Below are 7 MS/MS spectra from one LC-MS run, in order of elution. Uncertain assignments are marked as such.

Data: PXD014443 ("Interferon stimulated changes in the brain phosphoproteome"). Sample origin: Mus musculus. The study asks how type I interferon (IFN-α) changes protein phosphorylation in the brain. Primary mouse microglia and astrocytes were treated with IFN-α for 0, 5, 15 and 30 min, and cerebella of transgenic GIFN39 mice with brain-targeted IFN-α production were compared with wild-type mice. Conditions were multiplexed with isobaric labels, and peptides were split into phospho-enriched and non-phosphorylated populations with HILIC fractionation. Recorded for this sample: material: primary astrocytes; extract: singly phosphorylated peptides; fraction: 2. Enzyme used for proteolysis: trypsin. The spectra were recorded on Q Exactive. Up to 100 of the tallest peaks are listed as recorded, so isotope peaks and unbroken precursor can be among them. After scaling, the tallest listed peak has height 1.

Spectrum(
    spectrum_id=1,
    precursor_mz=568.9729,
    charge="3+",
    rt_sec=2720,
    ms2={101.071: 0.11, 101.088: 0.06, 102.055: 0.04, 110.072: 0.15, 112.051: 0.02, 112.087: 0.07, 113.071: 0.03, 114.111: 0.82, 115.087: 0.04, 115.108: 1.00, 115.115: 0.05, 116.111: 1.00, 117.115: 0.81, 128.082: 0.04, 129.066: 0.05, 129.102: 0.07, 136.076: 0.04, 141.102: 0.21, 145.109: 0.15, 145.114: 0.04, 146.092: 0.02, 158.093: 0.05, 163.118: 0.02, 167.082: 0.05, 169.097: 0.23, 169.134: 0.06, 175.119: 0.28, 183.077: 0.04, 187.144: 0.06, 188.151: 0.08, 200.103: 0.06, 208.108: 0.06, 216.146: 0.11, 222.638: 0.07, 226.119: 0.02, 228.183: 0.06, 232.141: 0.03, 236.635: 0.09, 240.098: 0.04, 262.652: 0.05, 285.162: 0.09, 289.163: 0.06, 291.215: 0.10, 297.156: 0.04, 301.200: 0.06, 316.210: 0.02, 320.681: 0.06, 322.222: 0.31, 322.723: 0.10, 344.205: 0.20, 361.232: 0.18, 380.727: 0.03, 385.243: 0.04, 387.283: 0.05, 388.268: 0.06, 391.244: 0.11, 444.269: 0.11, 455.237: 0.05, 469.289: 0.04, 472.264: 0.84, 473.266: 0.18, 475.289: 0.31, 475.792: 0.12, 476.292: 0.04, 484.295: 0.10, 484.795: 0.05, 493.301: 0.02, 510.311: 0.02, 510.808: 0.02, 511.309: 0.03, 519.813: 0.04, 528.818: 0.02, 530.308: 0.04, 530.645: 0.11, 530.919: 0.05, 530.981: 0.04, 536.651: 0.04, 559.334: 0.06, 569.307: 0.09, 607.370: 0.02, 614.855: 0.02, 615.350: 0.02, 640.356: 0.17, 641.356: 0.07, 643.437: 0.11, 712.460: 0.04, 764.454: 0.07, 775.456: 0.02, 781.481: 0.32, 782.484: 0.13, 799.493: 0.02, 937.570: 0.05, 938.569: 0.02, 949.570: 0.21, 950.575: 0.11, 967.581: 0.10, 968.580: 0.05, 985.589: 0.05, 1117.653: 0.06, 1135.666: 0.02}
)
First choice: (+144.10)-AQQPAPASS(+79.97)PVK(+144.10)R
P(correct): 0.98
Competing matches: none in contention
Calculated monoisotopic mass: 1703.8964 Da
Matched intensity: 60%
Protein match: Myocardin-related transcription factor A (Mrtfa, Q8K4J6)
Measured neutral mass: 1703.897 Da
Fragment assignments: Imm-Q = 101.071, Imm-R-NH3 = 112.087, reporter ion = 114.111, reporter ion = 115.108, reporter ion = 115.115, reporter ion = 116.111, reporter ion = 117.115, whole tag = 145.109, y1-NH3 = 158.093, y1 = 175.119, a1 = 188.151, b1 = 216.146, int QPA = 297.156, a2 = 316.210, y4 2+ = 322.222, y4 2+ iso1 = 322.723, b2 = 344.205, a3 = 444.269, b3-NH3 = 455.237, b3 = 472.264, b3 iso1 = 473.266, y8-H3PO4 2+ = 484.295, y8-H3PO4 2+ iso1 = 484.795, y9-H3PO4 2+ = 519.813, b5 = 640.356, b5 iso1 = 641.356, y4 = 643.437, y5-H3PO4 = 712.460, y6-H3PO4 = 799.493, y8-H3PO4 = 967.581, y8-H3PO4 iso1 = 968.580, y10-H3PO4 = 1135.666

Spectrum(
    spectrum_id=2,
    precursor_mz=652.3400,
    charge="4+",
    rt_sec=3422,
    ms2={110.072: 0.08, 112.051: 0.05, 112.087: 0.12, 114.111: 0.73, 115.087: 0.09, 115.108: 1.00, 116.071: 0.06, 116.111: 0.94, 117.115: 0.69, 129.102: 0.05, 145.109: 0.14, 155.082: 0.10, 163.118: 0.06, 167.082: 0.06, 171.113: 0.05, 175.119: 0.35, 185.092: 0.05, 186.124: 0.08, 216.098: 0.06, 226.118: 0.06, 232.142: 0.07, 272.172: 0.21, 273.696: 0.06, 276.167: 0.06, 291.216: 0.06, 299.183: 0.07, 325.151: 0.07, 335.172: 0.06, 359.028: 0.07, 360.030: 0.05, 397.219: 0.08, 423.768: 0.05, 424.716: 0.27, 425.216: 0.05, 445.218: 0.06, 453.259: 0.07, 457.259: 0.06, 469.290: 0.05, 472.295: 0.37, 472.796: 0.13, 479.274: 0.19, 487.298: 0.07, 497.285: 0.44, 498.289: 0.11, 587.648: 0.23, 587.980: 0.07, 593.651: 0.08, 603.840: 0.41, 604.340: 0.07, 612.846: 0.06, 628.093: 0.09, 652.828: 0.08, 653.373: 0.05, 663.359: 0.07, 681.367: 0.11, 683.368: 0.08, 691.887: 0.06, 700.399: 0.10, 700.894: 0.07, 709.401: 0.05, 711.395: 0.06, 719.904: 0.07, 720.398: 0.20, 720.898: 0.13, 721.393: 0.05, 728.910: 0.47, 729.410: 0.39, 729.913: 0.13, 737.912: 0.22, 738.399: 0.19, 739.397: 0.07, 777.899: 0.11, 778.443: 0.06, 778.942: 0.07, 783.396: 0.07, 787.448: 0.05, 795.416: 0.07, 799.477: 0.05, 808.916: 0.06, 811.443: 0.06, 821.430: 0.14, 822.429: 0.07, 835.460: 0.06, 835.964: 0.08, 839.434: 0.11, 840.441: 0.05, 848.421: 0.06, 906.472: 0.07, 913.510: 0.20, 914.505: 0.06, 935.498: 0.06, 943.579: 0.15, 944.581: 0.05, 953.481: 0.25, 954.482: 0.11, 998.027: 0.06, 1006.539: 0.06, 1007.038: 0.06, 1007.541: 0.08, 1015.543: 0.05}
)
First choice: (+144.10)-PGPTPSGTNVGSSGRS(+79.97)PSK(+144.10)AVAAR
P(correct): 0.95
Competing matches: none in contention
Calculated monoisotopic mass: 2605.3217 Da
Matched intensity: 62%
Protein match: Protein transport protein Sec61 subunit beta (Sec61b, Q9CQS8)
Measured neutral mass: 2605.331 Da
Fragment assignments: Imm-R-NH3 = 112.087, reporter ion = 114.111, reporter ion = 115.108, reporter ion = 116.111, reporter ion = 117.115, whole tag = 145.109, y1 = 175.119, b2 = 299.183, y7 2+ = 423.768, a4 = 469.290, y8 2+ = 472.295, y8 2+ iso1 = 472.796, b4-H2O = 479.274, y5 = 487.298, b4 = 497.285, b4 iso1 = 498.289, a6 = 653.373, b6-H2O = 663.359, b6 = 681.367, y13-H3PO4 2+ = 700.399, y13-H3PO4 2+ iso1 = 700.894, y14-H3PO4 2+ = 728.910, y14-H3PO4 2+ iso1 = 729.410, y14-H3PO4 2+ iso2 = 729.913, y14 2+ = 777.899, y15-H3PO4 2+ = 778.443, y15-H3PO4 2+ iso1 = 778.942, b16-H3PO4 2+ = 783.396, a8 = 811.443, b8-H2O = 821.430, b8-H2O iso1 = 822.429, y16-H3PO4 2+ = 835.460, y16-H3PO4 2+ iso1 = 835.964, b8 = 839.434, b8 iso1 = 840.441, y8 = 943.579, y8 iso1 = 944.581, b9 = 953.481, b9 iso1 = 954.482, y20-H3PO4 2+ = 1006.539, y20-H3PO4 2+ iso1 = 1007.038, y20-H3PO4 2+ iso2 = 1007.541

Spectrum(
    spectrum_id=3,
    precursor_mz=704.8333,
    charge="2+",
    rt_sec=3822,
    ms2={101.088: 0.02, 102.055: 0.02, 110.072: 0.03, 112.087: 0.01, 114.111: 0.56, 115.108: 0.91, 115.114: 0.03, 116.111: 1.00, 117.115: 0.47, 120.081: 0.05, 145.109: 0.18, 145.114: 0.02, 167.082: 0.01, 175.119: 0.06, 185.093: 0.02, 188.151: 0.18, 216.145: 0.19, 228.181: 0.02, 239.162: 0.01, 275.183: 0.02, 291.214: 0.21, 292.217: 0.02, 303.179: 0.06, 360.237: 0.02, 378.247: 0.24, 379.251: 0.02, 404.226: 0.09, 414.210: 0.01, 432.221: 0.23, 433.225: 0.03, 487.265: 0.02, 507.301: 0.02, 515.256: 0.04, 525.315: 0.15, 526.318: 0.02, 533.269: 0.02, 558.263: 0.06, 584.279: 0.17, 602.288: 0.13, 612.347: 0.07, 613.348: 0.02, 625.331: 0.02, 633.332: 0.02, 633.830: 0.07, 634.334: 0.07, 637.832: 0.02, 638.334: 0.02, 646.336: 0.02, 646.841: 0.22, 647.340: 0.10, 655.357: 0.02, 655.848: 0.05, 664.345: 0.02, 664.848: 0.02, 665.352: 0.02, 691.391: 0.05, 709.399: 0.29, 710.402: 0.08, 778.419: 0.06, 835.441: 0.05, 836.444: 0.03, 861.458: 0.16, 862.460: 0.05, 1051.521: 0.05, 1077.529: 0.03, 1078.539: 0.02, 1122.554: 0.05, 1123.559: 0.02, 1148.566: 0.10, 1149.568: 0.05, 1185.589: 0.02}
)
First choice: (+144.10)-ASETS(+79.97)PSFSK(+144.10)
P(correct): 0.99
Competing matches: none in contention
Calculated monoisotopic mass: 1407.6527 Da
Matched intensity: 77%
Protein match: Ataxin-2 (Atxn2, O70305)
Measured neutral mass: 1407.652 Da
Fragment assignments: Imm-E = 102.055, reporter ion = 114.111, reporter ion = 115.108, reporter ion = 115.114, reporter ion = 116.111, reporter ion = 117.115, Imm-F = 120.081, whole tag = 145.109, int PS-H2O = 167.082, int PS = 185.093, a1 = 188.151, b1 = 216.145, a2 = 275.183, y1 = 291.214, y1 iso1 = 292.217, b2 = 303.179, y2-H2O = 360.237, y2 = 378.247, y2 iso1 = 379.251, a3 = 404.226, b3-H2O = 414.210, b3 = 432.221, b3 iso1 = 433.225, y3-H2O = 507.301, b4-H2O = 515.256, y3 = 525.315, y3 iso1 = 526.318, b4 = 533.269, b5-H3PO4 = 602.288, y4 = 612.347, y4 iso1 = 613.348, parent-H3PO4 2+ = 655.848, y5-H2O = 691.391, y5 = 709.399, y5 iso1 = 710.402, y6-H3PO4 = 778.419

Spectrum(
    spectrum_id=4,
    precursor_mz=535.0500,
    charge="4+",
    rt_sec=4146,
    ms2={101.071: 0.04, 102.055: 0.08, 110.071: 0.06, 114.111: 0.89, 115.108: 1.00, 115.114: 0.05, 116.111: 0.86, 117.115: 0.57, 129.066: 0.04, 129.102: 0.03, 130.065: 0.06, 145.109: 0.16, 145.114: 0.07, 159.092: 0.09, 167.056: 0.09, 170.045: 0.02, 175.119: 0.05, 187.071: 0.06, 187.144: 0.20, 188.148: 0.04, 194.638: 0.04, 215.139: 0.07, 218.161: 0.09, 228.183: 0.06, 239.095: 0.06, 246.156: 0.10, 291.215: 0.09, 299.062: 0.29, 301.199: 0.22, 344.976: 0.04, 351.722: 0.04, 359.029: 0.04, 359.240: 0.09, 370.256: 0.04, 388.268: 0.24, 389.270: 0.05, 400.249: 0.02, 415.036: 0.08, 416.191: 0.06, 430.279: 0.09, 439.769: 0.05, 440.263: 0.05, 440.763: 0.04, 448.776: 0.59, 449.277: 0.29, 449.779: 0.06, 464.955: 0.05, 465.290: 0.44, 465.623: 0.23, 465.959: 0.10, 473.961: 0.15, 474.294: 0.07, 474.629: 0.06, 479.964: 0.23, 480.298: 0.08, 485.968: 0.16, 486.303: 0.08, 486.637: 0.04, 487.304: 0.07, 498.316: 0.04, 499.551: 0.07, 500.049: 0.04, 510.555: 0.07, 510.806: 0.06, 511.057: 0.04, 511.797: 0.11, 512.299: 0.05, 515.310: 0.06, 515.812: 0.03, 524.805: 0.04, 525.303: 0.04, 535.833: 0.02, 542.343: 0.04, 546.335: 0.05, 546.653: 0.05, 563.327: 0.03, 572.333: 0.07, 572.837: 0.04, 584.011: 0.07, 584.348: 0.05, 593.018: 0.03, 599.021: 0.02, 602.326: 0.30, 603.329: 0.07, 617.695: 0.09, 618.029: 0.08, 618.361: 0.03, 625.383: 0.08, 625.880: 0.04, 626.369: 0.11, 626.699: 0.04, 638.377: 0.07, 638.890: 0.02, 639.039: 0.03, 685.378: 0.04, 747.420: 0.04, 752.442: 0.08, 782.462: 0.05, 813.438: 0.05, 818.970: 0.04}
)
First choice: (+144.10)-TLAGDVK(+144.10)TS(+79.97)PPRSAPK(+144.10)
P(correct): 0.95
Competing matches: none in contention
Calculated monoisotopic mass: 2136.1669 Da
Matched intensity: 54%
Protein match: AKT-interacting protein (Aktip, Q64362)
Measured neutral mass: 2136.171 Da
Fragment assignments: reporter ion = 114.111, reporter ion = 115.108, reporter ion = 115.114, reporter ion = 116.111, reporter ion = 117.115, whole tag = 145.109, y2 2+ = 194.638, a1 = 218.161, b1 = 246.156, y1 = 291.215, y5 2+ = 351.722, b2 = 359.240, y2-H2O = 370.256, y2 = 388.268, y2 iso1 = 389.270, y6 2+ = 400.249, b3 = 430.279, y7-H2O 2+ = 439.769, y7-NH3 2+ = 440.263, y7-NH3 2+ iso1 = 440.763, y7 2+ = 448.776, y7 2+ iso1 = 449.277, y7 2+ iso2 = 449.779, parent-H3PO4 4+ = 510.555, parent-H3PO4 4+ iso1 = 510.806, parent-H3PO4 4+ iso2 = 511.057, y4 = 546.335, b9-H3PO4 2+ = 572.333, b9-H3PO4 2+ iso1 = 572.837, b5 = 602.326, b5 iso1 = 603.329, y6-NH3 = 782.462

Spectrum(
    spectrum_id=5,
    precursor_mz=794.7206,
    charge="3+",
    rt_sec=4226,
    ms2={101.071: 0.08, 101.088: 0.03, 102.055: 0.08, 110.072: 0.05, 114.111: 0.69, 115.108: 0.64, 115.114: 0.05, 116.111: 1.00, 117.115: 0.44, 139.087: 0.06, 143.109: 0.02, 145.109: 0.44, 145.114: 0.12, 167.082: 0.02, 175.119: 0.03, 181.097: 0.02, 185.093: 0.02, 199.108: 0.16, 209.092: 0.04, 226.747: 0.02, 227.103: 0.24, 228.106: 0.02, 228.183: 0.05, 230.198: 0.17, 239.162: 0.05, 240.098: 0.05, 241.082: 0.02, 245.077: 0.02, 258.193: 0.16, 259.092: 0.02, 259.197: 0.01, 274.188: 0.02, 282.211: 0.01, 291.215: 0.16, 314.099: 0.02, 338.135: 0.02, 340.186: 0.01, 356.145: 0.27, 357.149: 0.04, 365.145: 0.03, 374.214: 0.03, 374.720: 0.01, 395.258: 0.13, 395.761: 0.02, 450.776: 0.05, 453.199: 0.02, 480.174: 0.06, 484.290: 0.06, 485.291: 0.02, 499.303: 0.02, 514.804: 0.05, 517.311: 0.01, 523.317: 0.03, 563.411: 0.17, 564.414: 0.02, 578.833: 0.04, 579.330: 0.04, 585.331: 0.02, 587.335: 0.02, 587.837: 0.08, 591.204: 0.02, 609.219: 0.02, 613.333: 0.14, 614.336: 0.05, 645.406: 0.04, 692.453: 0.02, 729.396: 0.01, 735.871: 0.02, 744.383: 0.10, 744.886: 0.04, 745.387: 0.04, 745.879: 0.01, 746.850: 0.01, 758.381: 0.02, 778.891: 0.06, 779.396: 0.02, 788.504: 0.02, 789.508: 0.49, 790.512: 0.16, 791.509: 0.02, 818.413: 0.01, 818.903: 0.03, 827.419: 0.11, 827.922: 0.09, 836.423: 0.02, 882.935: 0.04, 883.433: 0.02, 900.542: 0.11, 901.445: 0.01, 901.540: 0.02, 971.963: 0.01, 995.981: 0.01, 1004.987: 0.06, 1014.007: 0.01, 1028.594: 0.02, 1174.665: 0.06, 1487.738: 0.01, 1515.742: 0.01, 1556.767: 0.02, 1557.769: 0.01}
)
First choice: (+144.10)-LPEEPSS(+79.97)EDEQQPEK(+144.10)K(+144.10)
P(correct): 0.80
Competing matches: (+144.10)-LPEEPS(+79.97)SEDEQQPEK(+144.10)K(+144.10) (confidence 0.15)
Protein match: Intersectin-1 (Itsn1, Q9Z0R4)
Measured neutral mass: 2381.140 Da
Fragment assignments, assuming the first: Imm-Q = 101.071, Imm-E = 102.055, reporter ion = 114.111, reporter ion = 115.108, reporter ion = 115.114, reporter ion = 116.111, reporter ion = 117.115, whole tag = 145.109, int PS-H2O = 167.082, int PS = 185.093, int PE-CO = 199.108, int PE-H2O = 209.092, int PE = 227.103, int PE iso1 = 228.106, a1 = 230.198, int EE-H2O = 241.082, int ED = 245.077, b1 = 258.193, int EE = 259.092, b1 iso1 = 259.197, y1-NH3 = 274.188, y2 2+ = 282.211, y1 = 291.215, int PEE-H2O = 338.135, int PEE = 356.145, int PEE iso1 = 357.149, y4 2+ = 395.258, y4 2+ iso1 = 395.761, y5-NH3 2+ = 450.776, int PEEP = 453.199, b3 = 484.290, b3 iso1 = 485.291, int PEK(+144.10) = 499.303, y6-NH3 2+ = 514.804, y6 2+ = 523.317, y2 = 563.411, y2 iso1 = 564.414, y7-H2O 2+ = 578.833, y7-H2O 2+ iso1 = 579.330, y7 2+ = 587.837, b4 = 613.333, b4 iso1 = 614.336, y3 = 692.453, y10-H3PO4 2+ = 744.383, y10-H3PO4 2+ iso1 = 744.886, y10-H3PO4 2+ iso2 = 745.387, y4 = 789.508, y4 iso1 = 790.512, y4 iso2 = 791.509, y12-H3PO4 2+ = 836.423, y5-NH3 = 900.542, y5-NH3 iso1 = 901.540, y6-NH3 = 1028.594, y7 = 1174.665

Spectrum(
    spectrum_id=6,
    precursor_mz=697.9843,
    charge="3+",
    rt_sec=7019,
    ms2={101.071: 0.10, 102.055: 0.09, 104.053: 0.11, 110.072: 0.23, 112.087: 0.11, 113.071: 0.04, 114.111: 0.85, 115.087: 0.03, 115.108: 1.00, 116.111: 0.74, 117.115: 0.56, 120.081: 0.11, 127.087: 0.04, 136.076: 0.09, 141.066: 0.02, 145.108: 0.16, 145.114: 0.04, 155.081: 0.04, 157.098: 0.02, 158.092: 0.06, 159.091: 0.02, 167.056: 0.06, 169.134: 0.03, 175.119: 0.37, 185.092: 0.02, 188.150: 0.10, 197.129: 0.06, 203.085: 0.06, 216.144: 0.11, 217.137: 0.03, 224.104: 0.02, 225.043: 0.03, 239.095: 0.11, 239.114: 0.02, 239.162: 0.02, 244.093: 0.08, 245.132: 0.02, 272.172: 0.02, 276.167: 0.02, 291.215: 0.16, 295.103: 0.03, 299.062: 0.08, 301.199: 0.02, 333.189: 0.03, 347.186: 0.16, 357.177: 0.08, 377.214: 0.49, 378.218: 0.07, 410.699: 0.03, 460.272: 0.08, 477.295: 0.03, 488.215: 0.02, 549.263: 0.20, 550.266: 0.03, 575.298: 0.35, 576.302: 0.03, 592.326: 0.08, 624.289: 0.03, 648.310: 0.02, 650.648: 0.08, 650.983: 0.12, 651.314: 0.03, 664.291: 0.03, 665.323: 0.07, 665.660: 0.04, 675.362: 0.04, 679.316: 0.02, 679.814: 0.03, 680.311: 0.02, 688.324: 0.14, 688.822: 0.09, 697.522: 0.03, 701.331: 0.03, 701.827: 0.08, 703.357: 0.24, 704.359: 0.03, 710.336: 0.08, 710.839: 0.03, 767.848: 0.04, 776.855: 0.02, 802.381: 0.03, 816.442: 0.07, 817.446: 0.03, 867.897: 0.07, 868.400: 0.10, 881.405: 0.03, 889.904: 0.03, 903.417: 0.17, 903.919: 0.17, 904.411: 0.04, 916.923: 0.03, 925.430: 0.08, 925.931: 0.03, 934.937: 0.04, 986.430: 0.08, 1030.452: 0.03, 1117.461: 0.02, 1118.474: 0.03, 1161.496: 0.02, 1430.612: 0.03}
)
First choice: (+144.10)-AMLDQLMGTS(+79.97)RDGDTTR
P(correct): 0.75
Competing matches: (+144.10)-AMLDQLMGT(+79.97)SRDGDTTR (confidence 0.25)
Protein match: Putative RNA-binding protein Luc7-like 2 (Luc7l2, Q7TNC4)
Measured neutral mass: 2090.931 Da
Fragment assignments, assuming the first: Imm-Q = 101.071, Imm-M = 104.053, Imm-R-NH3 = 112.087, reporter ion = 114.111, reporter ion = 115.108, reporter ion = 116.111, reporter ion = 117.115, whole tag = 145.108, y1-NH3 = 158.092, y1 = 175.119, a1 = 188.150, b1 = 216.144, int ML-CO = 217.137, int DQ = 244.093, int ML = 245.132, y2 = 276.167, b2 = 347.186, int LDQ = 357.177, y3 = 377.214, y3 iso1 = 378.218, y7 2+ = 410.699, b3 = 460.272, int MLDQ = 488.215, y5 = 549.263, y5 iso1 = 550.266, b4 = 575.298, b4 iso1 = 576.302, y6 = 664.291, parent-H3PO4 3+ = 665.323, parent-H3PO4 3+ iso1 = 665.660, a5 = 675.362, b5 = 703.357, b5 iso1 = 704.359, y13-H3PO4 2+ = 710.336, y13-H3PO4 2+ iso1 = 710.839, y14-H3PO4 2+ = 767.848, y7-H2O = 802.381, b6 = 816.442, b6 iso1 = 817.446, y16-H3PO4 2+ = 889.904

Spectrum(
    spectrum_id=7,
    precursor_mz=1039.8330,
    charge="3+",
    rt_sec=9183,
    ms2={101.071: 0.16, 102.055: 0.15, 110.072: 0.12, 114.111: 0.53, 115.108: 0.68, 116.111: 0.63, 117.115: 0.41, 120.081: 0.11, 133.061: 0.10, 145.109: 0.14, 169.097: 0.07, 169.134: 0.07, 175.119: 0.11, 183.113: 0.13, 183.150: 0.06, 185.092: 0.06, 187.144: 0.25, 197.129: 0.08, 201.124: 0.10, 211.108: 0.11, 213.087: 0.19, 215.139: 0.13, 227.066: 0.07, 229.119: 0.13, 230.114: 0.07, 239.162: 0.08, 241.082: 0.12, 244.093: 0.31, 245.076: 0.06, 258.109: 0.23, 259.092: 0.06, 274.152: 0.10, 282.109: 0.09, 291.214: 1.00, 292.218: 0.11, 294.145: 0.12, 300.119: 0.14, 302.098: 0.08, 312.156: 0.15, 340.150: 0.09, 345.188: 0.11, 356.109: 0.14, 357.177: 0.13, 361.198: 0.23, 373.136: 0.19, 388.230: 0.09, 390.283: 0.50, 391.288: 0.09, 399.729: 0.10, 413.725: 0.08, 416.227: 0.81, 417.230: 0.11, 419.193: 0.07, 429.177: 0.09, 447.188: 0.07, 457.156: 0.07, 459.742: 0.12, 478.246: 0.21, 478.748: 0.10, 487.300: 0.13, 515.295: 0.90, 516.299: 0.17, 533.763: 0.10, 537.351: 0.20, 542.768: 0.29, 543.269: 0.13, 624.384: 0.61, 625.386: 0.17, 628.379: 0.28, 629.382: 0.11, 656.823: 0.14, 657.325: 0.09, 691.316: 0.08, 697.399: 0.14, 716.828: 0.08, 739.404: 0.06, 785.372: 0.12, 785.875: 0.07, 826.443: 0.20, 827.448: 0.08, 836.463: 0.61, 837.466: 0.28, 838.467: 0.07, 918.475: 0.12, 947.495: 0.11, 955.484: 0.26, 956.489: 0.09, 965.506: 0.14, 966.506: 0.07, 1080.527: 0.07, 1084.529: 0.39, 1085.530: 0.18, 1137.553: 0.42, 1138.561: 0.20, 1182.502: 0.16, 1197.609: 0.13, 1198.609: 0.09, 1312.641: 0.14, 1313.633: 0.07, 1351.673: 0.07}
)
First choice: (+144.10)-EAAVLS(+79.97)EEELDQEVTIGDEPDSFVK(+144.10)
P(correct): 0.99
Competing matches: none in contention
Calculated monoisotopic mass: 3116.4570 Da
Matched intensity: 81%
Protein match: Actin cross-linking family 7 (Macf1, B1ARU4)
Measured neutral mass: 3116.477 Da
Fragment assignments: Imm-Q = 101.071, Imm-E = 102.055, reporter ion = 114.111, reporter ion = 115.108, reporter ion = 116.111, reporter ion = 117.115, Imm-F = 120.081, whole tag = 145.109, int VT-H2O = 183.113, int PD-CO = 185.092, int TI-CO = 187.144, int TI-H2O = 197.129, int VT = 201.124, int PD = 213.087, int TI = 215.139, int DE-H2O = 227.066, int LD = 229.119, int QE-CO = 230.114, int EE-H2O = 241.082, int DQ = 244.093, int DE = 245.076, int QE = 258.109, int EE = 259.092, b1 = 274.152, int PDS-H2O = 282.109, y1 = 291.214, y1 iso1 = 292.218, int PDS = 300.119, int GDE = 302.098, b2 = 345.188, int LDQ = 357.177, int DQE = 373.136, a3 = 388.230, y2 = 390.283, y2 iso1 = 391.288, b3 = 416.227, b3 iso1 = 417.230, int PDSF = 447.188, int DEPD = 457.156, a4 = 487.300, b4 = 515.295, b4 iso1 = 516.299, y3 = 537.351, y4 = 624.384, y4 iso1 = 625.386, b5 = 628.379, b5 iso1 = 629.382, b6-H3PO4 = 697.399, y5 = 739.404, b7-H3PO4 = 826.443, b7-H3PO4 iso1 = 827.448, y6 = 836.463, y6 iso1 = 837.466, y6 iso2 = 838.467, y7-H2O = 947.495, b8-H3PO4 = 955.484, b8-H3PO4 iso1 = 956.489, y7 = 965.506, y7 iso1 = 966.506, y8 = 1080.527, b9-H3PO4 = 1084.529, b9-H3PO4 iso1 = 1085.530, y9 = 1137.553, y9 iso1 = 1138.561, b9 = 1182.502, b10-H3PO4 = 1197.609, b10-H3PO4 iso1 = 1198.609, b11-H3PO4 = 1312.641, b11-H3PO4 iso1 = 1313.633, y11 = 1351.673